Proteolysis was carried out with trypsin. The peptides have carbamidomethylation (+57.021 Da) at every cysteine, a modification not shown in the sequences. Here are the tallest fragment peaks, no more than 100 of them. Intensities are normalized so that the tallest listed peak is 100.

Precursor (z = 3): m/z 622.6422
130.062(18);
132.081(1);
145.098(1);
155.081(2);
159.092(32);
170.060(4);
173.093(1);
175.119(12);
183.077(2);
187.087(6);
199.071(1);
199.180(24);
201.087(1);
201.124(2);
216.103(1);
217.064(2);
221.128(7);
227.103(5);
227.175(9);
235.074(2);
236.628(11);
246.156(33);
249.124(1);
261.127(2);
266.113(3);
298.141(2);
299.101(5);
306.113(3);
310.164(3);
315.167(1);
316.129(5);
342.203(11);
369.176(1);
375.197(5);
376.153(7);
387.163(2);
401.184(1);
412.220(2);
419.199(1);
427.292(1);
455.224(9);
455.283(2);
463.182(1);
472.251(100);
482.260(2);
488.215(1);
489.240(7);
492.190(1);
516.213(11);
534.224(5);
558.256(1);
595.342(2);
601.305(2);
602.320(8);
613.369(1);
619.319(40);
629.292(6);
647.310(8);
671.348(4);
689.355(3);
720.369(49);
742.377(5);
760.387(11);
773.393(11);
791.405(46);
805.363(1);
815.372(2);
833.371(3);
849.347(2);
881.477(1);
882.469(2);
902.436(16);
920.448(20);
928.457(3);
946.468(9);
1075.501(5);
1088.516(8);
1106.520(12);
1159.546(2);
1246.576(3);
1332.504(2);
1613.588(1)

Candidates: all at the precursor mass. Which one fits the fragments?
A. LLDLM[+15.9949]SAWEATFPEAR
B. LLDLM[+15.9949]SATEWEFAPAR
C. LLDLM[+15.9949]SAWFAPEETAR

Pick A, LLDLM[+15.9949]SAWEATFPEAR. Matched b and y ions stand at 19 for A, 9 for B and 12 for C.

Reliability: 99%
Explained peaks: 472.251 [y4], 720.369 [y6], 791.405 [y7], 619.319 [y5], 246.156 [y2], 159.092 [imm(W)], 199.180 [a2], 920.448 [y8], 902.436 [y8-H2O], 1106.520 [y9], 175.119 [y1], 236.628 [y4²⁺], 760.387 [b7], 342.203 [b3], 773.393 [y7-H2O], 455.224 [y4-NH3], 946.468 [b8], 227.175 [b2], 1088.516 [y9-H2O], 602.320 [b5], 376.153 [int DLM[+15.9949]], 489.240 [int LDLM[+15.9949]], 221.128 [int TF-CO], 742.377 [b7-H2O], 375.197 [y3], 1075.501 [b9], 227.103 [int PE], 316.129 [int WE], 671.348 [b6-H2O], 306.113 [int M[+15.9949]SA], 928.457 [b8-H2O], 310.164 [y5²⁺], 1246.576 [y11-H2O], 689.355 [b6], 235.074 [int M[+15.9949]S], 261.127 [int LM[+15.9949]], 183.077 [int EA-H2O], 387.163 [int AWE], 455.283 [b4], 882.469 [b8-CH4SO], 155.081 [int AT-H2O], 601.305 [y5-H2O], 1159.546 [y10-H2O], 217.064 [int M[+15.9949]S-H2O], 298.141 [int PEA], 492.190 [int M[+15.9949]SAW], 173.093 [int AT], 145.098 [int AT-CO], 419.199 [int LM[+15.9949]SA], 488.215 [int WEAT], 249.124 [int TF], 427.292 [a4], 463.182 [int DLM[+15.9949]S], 201.087 [int EA]